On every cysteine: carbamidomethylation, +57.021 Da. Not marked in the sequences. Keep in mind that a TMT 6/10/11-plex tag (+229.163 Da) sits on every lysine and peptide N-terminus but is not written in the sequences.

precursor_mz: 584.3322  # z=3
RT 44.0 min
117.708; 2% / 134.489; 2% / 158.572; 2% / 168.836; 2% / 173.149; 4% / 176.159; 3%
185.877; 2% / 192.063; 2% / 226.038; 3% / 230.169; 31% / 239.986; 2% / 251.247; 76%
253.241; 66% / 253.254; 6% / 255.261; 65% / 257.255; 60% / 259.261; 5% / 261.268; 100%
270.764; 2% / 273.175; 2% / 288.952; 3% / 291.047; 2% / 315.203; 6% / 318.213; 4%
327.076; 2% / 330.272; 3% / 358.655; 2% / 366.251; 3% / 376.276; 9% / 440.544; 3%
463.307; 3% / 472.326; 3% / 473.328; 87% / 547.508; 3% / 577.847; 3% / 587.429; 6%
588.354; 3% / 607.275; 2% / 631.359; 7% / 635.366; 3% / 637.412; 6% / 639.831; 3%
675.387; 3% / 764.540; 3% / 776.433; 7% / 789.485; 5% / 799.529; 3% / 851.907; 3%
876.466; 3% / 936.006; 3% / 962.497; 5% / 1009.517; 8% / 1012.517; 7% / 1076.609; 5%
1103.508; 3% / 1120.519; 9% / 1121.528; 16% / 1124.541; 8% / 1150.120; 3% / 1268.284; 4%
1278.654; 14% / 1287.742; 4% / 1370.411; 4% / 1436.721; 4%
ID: KSDGETSDPK - 99%
Calculated monoisotopic mass: 1749.9717 Da; Precursor mass error: +1.7 ppm; Bonds covered: 7 of 9; Neutral mass: 1749.975 Da; Stretches of unproven order: S2-D3, G4-E5
Peak labels:
117.708; 2% n/a / 134.489; 2% n/a / 158.572; 2% n/a / 168.836; 2% n/a / 173.149; 4% n/a / 176.159; 3% n/a
185.877; 2% n/a / 192.063; 2% n/a / 226.038; 3% n/a / 230.169; 31% whole tag / 239.986; 2% n/a / 251.247; 76% n/a
253.241; 66% n/a / 253.254; 6% n/a / 255.261; 65% n/a / 257.255; 60% n/a / 259.261; 5% n/a / 261.268; 100% n/a
270.764; 2% n/a / 273.175; 2% n/a / 288.952; 3% n/a / 291.047; 2% n/a / 315.203; 6% n/a / 318.213; 4% n/a
327.076; 2% n/a / 330.272; 3% n/a / 358.655; 2% n/a / 366.251; 3% n/a / 376.276; 9% y1 / 440.544; 3% n/a
463.307; 3% n/a / 472.326; 3% n/a / 473.328; 87% y2 / 547.508; 3% n/a / 577.847; 3% n/a / 587.429; 6% b1
588.354; 3% y3 / 607.275; 2% n/a / 631.359; 7% n/a / 635.366; 3% n/a / 637.412; 6% n/a / 639.831; 3% b8²⁺
675.387; 3% y4 / 764.540; 3% n/a / 776.433; 7% y5 / 789.485; 5% b3 / 799.529; 3% n/a / 851.907; 3% n/a
876.466; 3% n/a / 936.006; 3% n/a / 962.497; 5% y7 / 1009.517; 8% n/a / 1012.517; 7% n/a / 1076.609; 5% n/a
1103.508; 3% n/a / 1120.519; 9% n/a / 1121.528; 16% n/a / 1124.541; 8% n/a / 1150.120; 3% n/a / 1268.284; 4% n/a
1278.654; 14% b8 / 1287.742; 4% n/a / 1370.411; 4% n/a / 1436.721; 4% n/a

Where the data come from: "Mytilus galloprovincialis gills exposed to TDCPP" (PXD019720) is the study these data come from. Sample origin: Mytilus galloprovincialis. Mediterranean mussels were exposed for 7 and 28 days to seawater (control), an acetone solvent control, or 10 µg/L of the flame retardant TDCPP, and their gill proteomes were compared. Gill protein pools from the six treatments were labelled with TMT 6-plex, with one pool per treatment in each of three multiplexed experiments. Each experiment was split into eight high-pH reversed-phase fractions. Protease used: trypsin. Data acquired on LTQ Orbitrap Elite.